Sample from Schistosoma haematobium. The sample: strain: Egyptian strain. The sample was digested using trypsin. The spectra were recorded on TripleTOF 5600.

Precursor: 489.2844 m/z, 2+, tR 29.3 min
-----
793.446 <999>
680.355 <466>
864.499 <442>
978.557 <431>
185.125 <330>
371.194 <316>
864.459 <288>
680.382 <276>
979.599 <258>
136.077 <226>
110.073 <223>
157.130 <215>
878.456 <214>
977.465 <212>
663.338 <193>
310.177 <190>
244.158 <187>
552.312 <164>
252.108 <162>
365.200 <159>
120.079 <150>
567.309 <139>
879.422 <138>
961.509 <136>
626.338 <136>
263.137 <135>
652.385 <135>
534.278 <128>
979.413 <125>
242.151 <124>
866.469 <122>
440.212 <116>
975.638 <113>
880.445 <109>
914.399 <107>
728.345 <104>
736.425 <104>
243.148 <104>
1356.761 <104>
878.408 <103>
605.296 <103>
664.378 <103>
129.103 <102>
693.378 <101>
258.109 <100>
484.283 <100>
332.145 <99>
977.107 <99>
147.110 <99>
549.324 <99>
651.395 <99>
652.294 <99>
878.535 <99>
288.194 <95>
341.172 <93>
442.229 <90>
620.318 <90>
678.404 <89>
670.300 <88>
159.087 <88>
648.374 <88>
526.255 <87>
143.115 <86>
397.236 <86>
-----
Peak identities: y2 at 310.177, y4 at 552.312, y5 at 680.355, y6 at 793.446, y7 at 864.499, b2 at 185.125, y1-H2O at 129.103, y5-NH3 at 663.338, a2 at 157.130, int. IQE at 371.194, int. AIQE at 442.229, immonium Y at 136.077
Match: LAIQEIYK
Assignment confidence: very high
Monoisotopic mass: 976.5593 Da | Mass error: -5.2 ppm | Bond coverage: 5 of 7 | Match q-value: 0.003 | From protein: Annexin (ANXA13_1, A0A094ZMX9) | Position in protein: 55-62